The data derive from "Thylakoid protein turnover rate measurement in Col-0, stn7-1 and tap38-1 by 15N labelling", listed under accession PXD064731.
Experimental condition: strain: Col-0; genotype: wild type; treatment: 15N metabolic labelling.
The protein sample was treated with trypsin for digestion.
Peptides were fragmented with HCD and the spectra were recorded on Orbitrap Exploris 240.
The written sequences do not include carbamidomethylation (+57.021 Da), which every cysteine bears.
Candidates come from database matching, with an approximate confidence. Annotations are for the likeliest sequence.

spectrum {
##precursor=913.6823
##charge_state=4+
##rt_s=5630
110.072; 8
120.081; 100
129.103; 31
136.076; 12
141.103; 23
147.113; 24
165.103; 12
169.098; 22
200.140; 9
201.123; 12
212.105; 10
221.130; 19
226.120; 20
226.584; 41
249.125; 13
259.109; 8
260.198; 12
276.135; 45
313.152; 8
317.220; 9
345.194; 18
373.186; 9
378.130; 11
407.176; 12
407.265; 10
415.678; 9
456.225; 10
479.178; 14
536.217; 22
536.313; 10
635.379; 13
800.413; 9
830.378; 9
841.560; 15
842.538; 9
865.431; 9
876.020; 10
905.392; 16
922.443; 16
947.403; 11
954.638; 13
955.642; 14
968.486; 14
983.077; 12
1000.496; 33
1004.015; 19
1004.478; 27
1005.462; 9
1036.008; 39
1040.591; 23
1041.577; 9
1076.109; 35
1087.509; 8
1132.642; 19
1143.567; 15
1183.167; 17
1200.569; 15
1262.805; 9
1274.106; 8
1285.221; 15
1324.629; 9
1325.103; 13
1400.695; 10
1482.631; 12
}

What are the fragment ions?
ion	m/z
Imm-F	120.081
b2	276.135
y18²⁺	1036.008
y17²⁺	1000.496
y1-H2O	129.103
y1	147.113
b4	536.217
internal TF-CO	221.130
y18-CH4SO²⁺	1004.015
b8	905.392
y15²⁺	922.443
y21²⁺	1200.569
internal TFDD	479.178
y17-CH4SO²⁺	968.486
y5	635.379
internal TF	249.125
b3	407.176
internal VT	201.123
b13	1482.631
y2	260.198
internal FDD	378.130
y11	1400.695
y4	536.313
internal PN	212.105
y3	407.265
y13²⁺	800.413
internal AK	200.140
y23²⁺	1324.629
b2-NH3	259.109
y22²⁺	1274.106
internal PNT	313.152

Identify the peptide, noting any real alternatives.
FQMEPNTGVTFDDVAGVDEAKQDFM[Oxidation]EVVEFLK
Confidence in the match: very high

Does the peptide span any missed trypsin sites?
After K21; 1 in total.

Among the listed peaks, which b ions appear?
b2, b3, b4, b8 and b13.